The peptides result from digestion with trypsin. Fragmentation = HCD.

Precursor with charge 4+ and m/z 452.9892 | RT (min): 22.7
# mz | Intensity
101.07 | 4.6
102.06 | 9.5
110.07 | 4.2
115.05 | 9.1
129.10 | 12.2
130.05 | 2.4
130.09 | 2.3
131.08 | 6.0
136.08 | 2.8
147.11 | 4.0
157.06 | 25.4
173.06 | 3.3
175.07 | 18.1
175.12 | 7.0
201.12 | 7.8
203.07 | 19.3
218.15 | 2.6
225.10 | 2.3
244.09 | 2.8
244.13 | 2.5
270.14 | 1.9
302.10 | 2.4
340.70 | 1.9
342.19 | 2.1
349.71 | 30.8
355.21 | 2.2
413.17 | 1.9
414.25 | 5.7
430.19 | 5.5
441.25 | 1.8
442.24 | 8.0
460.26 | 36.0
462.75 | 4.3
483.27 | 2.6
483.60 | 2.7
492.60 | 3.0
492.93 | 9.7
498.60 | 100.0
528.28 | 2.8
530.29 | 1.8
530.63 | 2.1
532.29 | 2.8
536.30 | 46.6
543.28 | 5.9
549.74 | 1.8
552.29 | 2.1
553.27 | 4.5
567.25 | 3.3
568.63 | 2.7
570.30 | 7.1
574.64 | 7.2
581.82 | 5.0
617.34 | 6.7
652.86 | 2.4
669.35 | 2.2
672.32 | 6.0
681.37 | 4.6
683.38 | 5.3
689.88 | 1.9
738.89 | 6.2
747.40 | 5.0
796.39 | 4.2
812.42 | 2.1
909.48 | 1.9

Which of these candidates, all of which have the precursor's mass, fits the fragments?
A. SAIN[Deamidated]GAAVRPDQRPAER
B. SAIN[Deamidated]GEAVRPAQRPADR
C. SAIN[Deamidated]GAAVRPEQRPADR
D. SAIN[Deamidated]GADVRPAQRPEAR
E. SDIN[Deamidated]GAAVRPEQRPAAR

Chosen: E (SDIN[Deamidated]GAAVRPEQRPAAR). Totals of matched b and y ions: 4 for A, 4 for B, 4 for C, 5 for D and 12 for E.

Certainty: 0.99
Assignments:
  175.12 y1
  414.25 y4
  349.71 y6++
  462.75 y8++
  441.25 y12+++
  689.88 y13++
  460.26 y13+++
  747.40 y14++
  498.60 y14+++
  536.30 y15+++
  574.64 y16+++
  203.07 b2
  532.29 y9-NH3++
  581.82 y10-NH3++
  617.34 y11-NH3++
  652.86 y12-NH3++
  738.89 y14-NH3++
  413.17 b4-H2O
  175.07 a2
  173.06 N[Deamidated]G internal
  244.09 N[Deamidated]GA internal
  101.07 Imm-Q
  102.06 Imm-E
Further peaks fit a co-eluting peptide: KDDALELQSHAK [z=3] - y1 147.11, y2 218.15, b2 244.13, y3 355.21, b4 430.19, y4 442.24, b5 543.28, y5 570.30, b6 672.32, y6 683.38, y7 812.42